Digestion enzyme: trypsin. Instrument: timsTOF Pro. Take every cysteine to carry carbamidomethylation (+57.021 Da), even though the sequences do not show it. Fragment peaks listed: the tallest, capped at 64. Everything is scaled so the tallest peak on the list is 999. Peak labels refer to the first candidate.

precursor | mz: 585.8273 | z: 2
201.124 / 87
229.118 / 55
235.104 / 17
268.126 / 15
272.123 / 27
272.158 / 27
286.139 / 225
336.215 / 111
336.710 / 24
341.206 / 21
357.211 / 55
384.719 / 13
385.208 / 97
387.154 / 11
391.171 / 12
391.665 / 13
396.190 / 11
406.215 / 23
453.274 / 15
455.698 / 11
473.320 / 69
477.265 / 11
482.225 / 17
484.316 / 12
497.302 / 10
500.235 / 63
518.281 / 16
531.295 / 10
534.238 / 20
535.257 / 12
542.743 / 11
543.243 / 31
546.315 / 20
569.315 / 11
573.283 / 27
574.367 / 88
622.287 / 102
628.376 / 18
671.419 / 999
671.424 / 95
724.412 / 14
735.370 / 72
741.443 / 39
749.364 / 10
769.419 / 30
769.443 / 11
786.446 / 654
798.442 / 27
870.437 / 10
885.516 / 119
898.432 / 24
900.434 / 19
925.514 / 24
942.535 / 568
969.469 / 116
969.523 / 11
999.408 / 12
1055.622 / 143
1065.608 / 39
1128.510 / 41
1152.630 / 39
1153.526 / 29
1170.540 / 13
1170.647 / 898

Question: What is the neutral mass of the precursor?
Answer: M = (m/z − 1.00728) × 2 = 1169.640 Da.

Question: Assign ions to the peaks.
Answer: a2 (201.124), b2 (229.118), b3-H2O (268.126), int GVD (272.123), b3 (286.139), y6^2+ (336.215), a4 (357.211), y7-H2O^2+ (384.719), b4 (385.208), y4 (473.320), b5-H2O (482.225), b5 (500.235), y5 (574.367), y6 (671.419), y7-NH3 (769.419), y7 (786.446), y8 (885.516), y9-NH3 (925.514), y9 (942.535), y10 (1055.622), p (1170.647)

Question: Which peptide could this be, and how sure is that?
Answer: {"DLGVDPTGLKR": 0.99}
Probably mixed in: TVAYISEQMK (2+), giving b3 (272.158), y3 (406.215), y4 (535.257), y5 (622.287), y6 (735.370), y7 (898.432), y8 (969.469)